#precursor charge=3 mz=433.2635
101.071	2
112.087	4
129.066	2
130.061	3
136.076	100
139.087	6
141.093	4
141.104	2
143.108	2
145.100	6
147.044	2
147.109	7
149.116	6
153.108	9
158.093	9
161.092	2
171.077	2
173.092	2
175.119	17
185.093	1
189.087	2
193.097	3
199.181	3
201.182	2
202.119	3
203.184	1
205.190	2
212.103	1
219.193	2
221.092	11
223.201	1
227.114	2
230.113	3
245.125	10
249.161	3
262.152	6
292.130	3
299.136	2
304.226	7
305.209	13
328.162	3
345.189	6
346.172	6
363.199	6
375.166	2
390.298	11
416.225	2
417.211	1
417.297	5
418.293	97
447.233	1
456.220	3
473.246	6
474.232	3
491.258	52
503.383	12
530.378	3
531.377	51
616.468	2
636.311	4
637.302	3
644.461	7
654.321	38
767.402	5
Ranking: {"(itraq8)-LLIYGATSR": "99%"}
Modifications: an iTRAQ 8-plex tag on the N-terminus | Molecular formula: C52[13C]7H100N15[15N]O16 | Calculated monoisotopic mass: 1296.7708 Da | Precursor mass error: -1.7 ppm | Intensity explained: 82%
Fragment matches: 101.071 is internal GA-CO; 112.087 is imm(R-NH3); 129.066 is internal GA; 136.076 is imm(Y); 158.093 is y1-NH3; 161.092 is internal TS-CO; 171.077 is internal TS-H2O; 173.092 is internal AT; 175.119 is y1; 189.087 is internal TS; 193.097 is internal YG-CO; 212.103 is internal GAT-H2O; 221.092 is internal YG; 230.113 is internal GAT; 245.125 is y2-NH3; 262.152 is y2; 292.130 is internal YGA; 345.189 is y3-H2O; 346.172 is y3-NH3; 363.199 is y3; 390.298 is a1; 416.225 is y4-H2O; 417.211 is y4-NH3; 418.293 is b1; 473.246 is y5-H2O; 474.232 is y5-NH3; 491.258 is y5; 503.383 is a2; 531.377 is b2; 616.468 is a3; 636.311 is y6-H2O; 637.302 is y6-NH3; 644.461 is b3; 654.321 is y6; 767.402 is y7

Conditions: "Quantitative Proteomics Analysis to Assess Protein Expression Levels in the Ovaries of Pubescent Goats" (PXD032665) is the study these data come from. The sample was taken from Capra hircus. Conditions of this sample: strain: Anhui white goat; material: ovary; itraq mix: prepubertal and pubertal ovaries. Proteins were subjected to digestion with trypsin. Analysis was carried out on Q Exactive HF.